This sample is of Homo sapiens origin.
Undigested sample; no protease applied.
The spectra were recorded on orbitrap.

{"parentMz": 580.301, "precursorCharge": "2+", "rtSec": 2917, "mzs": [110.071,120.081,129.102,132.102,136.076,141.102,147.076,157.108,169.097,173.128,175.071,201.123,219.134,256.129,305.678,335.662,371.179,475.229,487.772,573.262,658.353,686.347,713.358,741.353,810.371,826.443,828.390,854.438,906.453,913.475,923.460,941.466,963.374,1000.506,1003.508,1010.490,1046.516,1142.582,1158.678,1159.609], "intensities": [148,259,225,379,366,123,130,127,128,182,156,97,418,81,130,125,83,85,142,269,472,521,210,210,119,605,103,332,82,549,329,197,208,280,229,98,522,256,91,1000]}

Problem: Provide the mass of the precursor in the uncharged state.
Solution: First m/z − 1.00728, then × 2: 1158.587 Da.

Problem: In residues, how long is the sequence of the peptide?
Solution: Its length is 11 residues.

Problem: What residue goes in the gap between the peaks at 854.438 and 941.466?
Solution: The residue mass of serine (S) is 87.032, which matches the gap of 87.028.

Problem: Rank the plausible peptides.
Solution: LPMRGMPASSL
Probability correct: 99%
Also possible: none close

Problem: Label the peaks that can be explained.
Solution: 826.443: a8, 913.475: a9, 1046.516: y10, 686.347: b6, 658.353: a6, 219.134: y2, 132.102: y1, 854.438: b8, 923.460: b9-H2O, 573.262: internal PMRGM, 941.466: b9, 1010.490: b10-H2O, 201.123: y2-H2O, 475.229: y9²⁺, 256.129: internal PAS

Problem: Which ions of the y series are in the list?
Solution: y1, y2, y9 and y10.

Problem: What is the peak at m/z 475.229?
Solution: Peak m/z 475.229 -> y9²⁺: the last 9 residues (MRGMPASSL), charge 2+.

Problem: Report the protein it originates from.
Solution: Protein TALPID3 (KIAA0586, Q9BVV6), residues 597 to 607.

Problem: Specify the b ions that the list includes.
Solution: b6, b8 and b9.